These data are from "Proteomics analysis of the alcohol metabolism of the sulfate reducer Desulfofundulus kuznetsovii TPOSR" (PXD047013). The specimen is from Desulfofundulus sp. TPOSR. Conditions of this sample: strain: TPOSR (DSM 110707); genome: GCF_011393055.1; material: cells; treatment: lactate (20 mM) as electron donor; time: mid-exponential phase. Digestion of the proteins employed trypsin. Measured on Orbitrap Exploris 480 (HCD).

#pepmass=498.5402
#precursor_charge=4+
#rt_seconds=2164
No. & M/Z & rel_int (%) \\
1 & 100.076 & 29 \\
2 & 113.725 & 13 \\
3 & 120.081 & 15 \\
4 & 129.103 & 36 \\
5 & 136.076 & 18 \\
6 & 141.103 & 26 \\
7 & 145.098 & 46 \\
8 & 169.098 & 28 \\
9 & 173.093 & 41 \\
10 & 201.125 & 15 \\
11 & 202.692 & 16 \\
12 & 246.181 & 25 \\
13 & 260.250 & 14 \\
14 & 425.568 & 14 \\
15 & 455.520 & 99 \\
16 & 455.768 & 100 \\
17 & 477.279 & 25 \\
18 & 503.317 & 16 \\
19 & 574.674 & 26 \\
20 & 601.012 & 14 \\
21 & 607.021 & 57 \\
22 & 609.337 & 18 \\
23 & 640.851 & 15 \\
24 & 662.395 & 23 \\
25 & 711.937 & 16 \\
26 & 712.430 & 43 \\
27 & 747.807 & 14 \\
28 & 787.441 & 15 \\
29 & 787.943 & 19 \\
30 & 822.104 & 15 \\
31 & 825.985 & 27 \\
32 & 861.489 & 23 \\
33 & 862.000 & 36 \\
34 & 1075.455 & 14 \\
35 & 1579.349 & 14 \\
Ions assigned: 246.181 is y2 +VK | 503.317 is y4 +KE | 662.395 is y11++ | 711.937 is y12++ +V | 825.985 is y14++ +EV | 861.489 is y15++ +A | 574.674 is y15+++ | 607.021 is y16+++ +P | 455.520 is y16++++ | 173.093 is b2 +AT | 129.103 is y1-H2O | 145.098 is a2 | 455.768 is y16++++ isotope
Putative peptide: ATPAEVVHRVESLVKEVK
Conf.: 90%
Molecular formula: C88H151N25O27
Calculated monoisotopic mass: 1990.1211 Da
Precursor error: +5.3 ppm
Explained intensity: 56%
Bond coverage: 7 of 17
Protein: Alanine--tRNA ligase (alaS, A0A1M6ID53)
Location: 723-740
Neutral mass: 1990.132 Da